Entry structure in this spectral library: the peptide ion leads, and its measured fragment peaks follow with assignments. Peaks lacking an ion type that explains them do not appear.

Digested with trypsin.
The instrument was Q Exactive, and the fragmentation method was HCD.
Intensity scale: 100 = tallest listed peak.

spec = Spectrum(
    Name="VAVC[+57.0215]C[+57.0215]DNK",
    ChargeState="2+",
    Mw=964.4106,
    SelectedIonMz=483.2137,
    peak_list=[(129.10,49,"y(1)-18"),(143.12,100,"a(2)"),(147.11,19,"y(1)"),(171.11,93,"b(2)"),(260.11,17,"int VC[+57.0215]"),(261.16,32,"y(2)"),(321.07,20,"int C[+57.0215]C[+57.0215]"),(436.10,35,"int C[+57.0215]C[+57.0215]D"),(536.22,41,"y(4)"),(696.24,96,"y(5)"),(795.31,89,"y(6)"),(866.35,80,"y(7)")]
)
Confidence: 0.99

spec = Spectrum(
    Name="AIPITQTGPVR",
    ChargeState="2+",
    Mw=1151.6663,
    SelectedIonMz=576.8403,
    peak_list=[(157.13,24,"a(2)"),(175.12,9,"y(1)"),(183.15,59,"int IP-28"),(185.13,5,"b(2)"),(187.14,3,"int IT-28"),(211.14,24,"int IP"),(215.14,2,"int IT"),(230.11,3,"int TQ"),(282.18,2,"b(3)"),(294.18,2,"int PIT-18"),(312.19,6,"int PIT"),(371.24,4,"y(3)"),(379.71,1,"y(7)^2"),(428.26,11,"y(4)"),(440.25,3,"int PITQ"),(475.78,17,"y(9)-18^2"),(484.78,51,"y(9)^2"),(529.31,16,"y(5)"),(541.30,2,"int PITQT"),(657.37,20,"y(6)"),(741.39,2,"y(7)-17"),(758.42,100,"y(7)"),(871.50,18,"y(8)"),(951.53,1,"y(9)-17"),(968.55,50,"y(9)")]
)
Confidence: 0.99

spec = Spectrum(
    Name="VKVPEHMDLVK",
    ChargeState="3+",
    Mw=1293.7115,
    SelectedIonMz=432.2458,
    peak_list=[(110.07,13,"imm. H"),(129.10,100,"y(1)-18"),(130.09,19,"y(1)-17"),(147.11,19,"y(1)"),(228.17,8,"b(2)"),(246.18,4,"y(2)"),(327.24,3,"b(3)"),(359.27,3,"y(3)"),(364.16,3,"int PEH"),(371.70,5,"y(6)^2"),(474.30,3,"y(4)"),(484.75,26,"y(8)^2"),(534.28,5,"y(9)^2"),(605.33,6,"y(5)"),(610.23,7,"int PEHMD"),(742.39,8,"y(6)"),(871.42,8,"y(7)"),(968.48,15,"y(8)")]
)
Confidence: 0.99

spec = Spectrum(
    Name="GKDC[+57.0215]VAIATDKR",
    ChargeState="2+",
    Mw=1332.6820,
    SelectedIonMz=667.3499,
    peak_list=[(169.10,10,"b(2)-17"),(175.12,26,"y(1)"),(186.12,26,"b(2)"),(276.07,14,"int DC[+57.0215]"),(283.14,9,"b(3)-18"),(301.15,17,"b(3)"),(303.21,100,"y(2)"),(375.13,8,"int DC[+57.0215]V"),(461.18,15,"b(4)"),(532.25,13,"a(5)"),(560.25,15,"b(5)"),(590.33,35,"y(5)"),(703.41,34,"y(6)"),(774.44,80,"y(7)"),(873.51,31,"y(8)"),(1031.47,13,"b(10)"),(1033.54,32,"y(9)"),(1148.57,39,"y(10)")]
)
Confidence: 0.99

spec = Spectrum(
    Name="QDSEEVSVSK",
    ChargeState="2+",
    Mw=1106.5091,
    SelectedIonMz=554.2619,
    peak_list=[(102.06,21,"imm. E"),(129.10,65,"y(1)-18"),(130.09,20,"y(1)-17"),(147.11,40,"y(1)"),(199.07,28,"int SE-18"),(216.13,23,"y(2)-18"),(217.08,22,"int SE"),(227.07,28,"b(2)-17"),(234.14,100,"y(2)"),(333.21,18,"y(3)"),(420.25,74,"y(4)"),(519.31,20,"y(5)"),(545.25,53,"prec-18^2"),(648.35,37,"y(6)"),(757.30,20,"b(7)-18"),(759.38,24,"y(7)-18"),(777.39,21,"y(7)"),(864.42,20,"y(8)")]
)
Confidence: 0.99

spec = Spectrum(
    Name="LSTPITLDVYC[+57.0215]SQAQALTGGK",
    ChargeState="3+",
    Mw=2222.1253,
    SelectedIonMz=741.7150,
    peak_list=[(129.10,13,"y(1)-18"),(133.04,38,"imm. C(cam)"),(136.08,100,"imm. Y"),(147.11,14,"y(1)"),(183.11,13,"b(2)-18"),(183.15,22,"int PI-28"),(200.10,10,"int QA"),(204.13,12,"y(2)"),(211.15,14,"int PI"),(216.10,16,"int SQ"),(261.16,38,"y(3)"),(284.16,21,"b(3)-18"),(294.18,16,"int TPI-18"),(312.19,16,"int TPI"),(324.10,13,"int YC[+57.0215]"),(330.17,7,"int TLD"),(362.20,53,"y(4)"),(376.13,8,"int C[+57.0215]SQ"),(384.23,8,"int AQAL"),(475.29,28,"y(5)"),(512.31,8,"b(5)"),(540.30,29,"int PITLD"),(546.33,44,"y(6)"),(595.34,11,"b(6)-18"),(657.36,23,"y(7)-17"),(674.38,35,"y(7)"),(745.43,61,"y(8)"),(856.45,15,"y(9)-17"),(873.47,18,"y(9)"),(960.51,50,"y(10)"),(1120.55,42,"y(11)"),(1283.60,21,"y(12)")]
)
Confidence: 0.99